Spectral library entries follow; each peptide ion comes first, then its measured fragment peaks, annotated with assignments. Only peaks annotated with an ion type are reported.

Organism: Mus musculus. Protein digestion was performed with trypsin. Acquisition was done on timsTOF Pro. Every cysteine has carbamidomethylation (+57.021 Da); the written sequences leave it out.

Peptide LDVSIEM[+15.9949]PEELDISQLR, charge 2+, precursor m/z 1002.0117
397.209 2 b4-H2O
415.217 3 b4
503.291 2 y4
510.294 3 b5-H2O
528.307 2 b5
616.378 1 y5
639.336 1 b6-H2O
657.345 6 b6
731.401 3 y6
786.369 2 b7-H2O
804.377 9 b7
844.487 2 y7
973.533 2 y8
1159.524 1 b10
1199.630 8 y10
1346.670 1 y11
1588.793 1 y13
1675.830 5 y14
1774.912 7 y15
2003.005 100 prec
Confidence: secure, 99%

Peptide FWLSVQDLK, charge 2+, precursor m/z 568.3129
244.092 1 QD internal
260.197 2 y2
306.161 14 a2
334.156 12 b2
343.160 3 VQD internal
357.177 1 QDL internal
375.223 4 y3
430.193 9 SVQD internal
447.234 2 b3
485.273 3 y4-H2O
503.283 12 y4
602.351 12 y5
671.371 2 y6-H2O
689.382 60 y6
784.451 3 y7-H2O
802.466 100 y7
970.544 1 y8-H2O
988.545 17 y8
1135.620 15 prec
Confidence: secure, 99%

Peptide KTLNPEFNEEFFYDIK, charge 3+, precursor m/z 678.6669
260.202 3 y2
262.118 3 FN internal
375.222 8 y3
426.165 12 FYD internal
440.249 28 b4-NH3
454.232 3 LNPE internal
457.278 27 b4
472.750 3 b8++
488.217 8 NPEF internal
537.271 17 b9++
538.287 51 y4
554.329 7 b5
573.234 11 FFYD internal
601.790 10 b10++
617.256 12 PEFNE internal
655.377 7 a6
666.355 7 b6-NH3
683.374 86 b6
685.355 81 y5
746.296 9 PEFNEE internal
780.349 3 y12-H2O++
802.443 4 a7
830.440 42 b7
832.422 100 y6
846.383 3 y13++
846.886 5 y13++ isotope
927.449 5 b8-NH3
943.446 5 y7-H2O
944.473 31 b8
961.463 52 y7
1056.499 5 b9-NH3
1072.491 2 y8-H2O
1073.527 40 b9
1090.513 22 y8
1185.534 23 b10-NH3
1202.575 5 b10
1204.555 18 y9
1351.629 3 y10
1560.693 10 y12-NH3
1577.717 22 y12
Confidence: secure, 99%

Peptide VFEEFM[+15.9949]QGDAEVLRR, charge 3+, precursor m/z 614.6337
247.144 1 b2
376.187 1 b3
505.228 1 b4
743.448 6 y6
898.468 1 y8-NH3
1043.562 6 y9
1126.598 2 y10-CH4SO
1190.594 12 y10
1273.668 12 y11-CH4SO
1337.664 23 y11
1402.711 16 y12-CH4SO
1448.696 5 y12-H2O
1466.708 33 y12
1531.753 26 y13-CH4SO
1577.734 10 y13-H2O
1595.750 100 y13
1678.818 16 y14-CH4SO
1742.816 54 y14
Confidence: secure, 99%